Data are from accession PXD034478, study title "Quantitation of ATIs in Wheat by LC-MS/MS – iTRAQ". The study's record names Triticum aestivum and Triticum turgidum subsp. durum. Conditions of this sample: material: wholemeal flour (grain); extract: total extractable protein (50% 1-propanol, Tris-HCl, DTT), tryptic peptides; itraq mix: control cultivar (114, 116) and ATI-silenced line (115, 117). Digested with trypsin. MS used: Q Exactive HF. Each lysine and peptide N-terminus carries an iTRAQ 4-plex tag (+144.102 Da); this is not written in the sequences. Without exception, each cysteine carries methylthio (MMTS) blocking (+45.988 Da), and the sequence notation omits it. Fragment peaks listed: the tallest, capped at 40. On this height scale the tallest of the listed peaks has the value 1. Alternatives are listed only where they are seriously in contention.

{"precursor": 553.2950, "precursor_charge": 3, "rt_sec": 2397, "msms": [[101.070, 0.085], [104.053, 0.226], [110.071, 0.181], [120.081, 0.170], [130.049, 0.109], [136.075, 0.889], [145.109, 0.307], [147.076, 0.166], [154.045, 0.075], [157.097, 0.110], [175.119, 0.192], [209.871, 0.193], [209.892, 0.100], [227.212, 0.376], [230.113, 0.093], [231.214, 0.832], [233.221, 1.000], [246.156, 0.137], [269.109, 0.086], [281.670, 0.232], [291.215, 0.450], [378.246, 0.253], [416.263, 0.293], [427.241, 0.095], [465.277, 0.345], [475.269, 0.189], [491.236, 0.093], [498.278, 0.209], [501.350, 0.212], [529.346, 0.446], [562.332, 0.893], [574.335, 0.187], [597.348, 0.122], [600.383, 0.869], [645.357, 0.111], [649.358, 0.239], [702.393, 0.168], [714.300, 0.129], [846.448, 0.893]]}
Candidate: TIGLAMDYSPSSK, probability 99%
Modified residues: only the fixed ones
Molecular formula: C67[13C]6H120N16[15N]2O23S
Monoisotopic mass: 1656.8636 Da
Precursor error: -0.3 ppm
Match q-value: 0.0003
Measured neutral mass: 1656.863 Da
Fragment assignments:
m/z 291.22: y1
m/z 378.25: y2
m/z 465.28: y3
m/z 562.33: y4
m/z 281.67: y4 2+
m/z 649.36: y5
m/z 246.16: b1
m/z 416.26: b3
m/z 529.35: b4
m/z 600.38: b5
m/z 846.45: b7
m/z 501.35: a4
m/z 104.05: imm(M)
m/z 136.08: imm(Y)
m/z 145.11: tag ion